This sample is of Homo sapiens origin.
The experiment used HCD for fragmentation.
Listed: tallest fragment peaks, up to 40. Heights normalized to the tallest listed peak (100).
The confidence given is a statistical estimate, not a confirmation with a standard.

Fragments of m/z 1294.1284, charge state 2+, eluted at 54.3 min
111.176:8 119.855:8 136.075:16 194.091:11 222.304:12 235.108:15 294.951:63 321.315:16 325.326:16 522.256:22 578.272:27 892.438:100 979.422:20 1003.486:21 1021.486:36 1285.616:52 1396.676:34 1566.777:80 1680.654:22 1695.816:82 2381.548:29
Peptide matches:
1) YASDLDKVEGLTFQQNSLNWMK (90%)
Modified residues: none; Calculated monoisotopic mass: 2586.2424 Da; From protein: Angiotensinogen (AGT, P01019); Location: 340-361; Neutral mass: 2586.242 Da
Explained peaks:
578.272  y(4)
1396.676  y(11)
1566.777  y(13)
235.108  b(2)
892.438  b(8)
1021.486  b(9)
1695.816  b(15)
1003.486  b(9)-H2O
1285.616  precursor-NH3++
136.075  imm. Y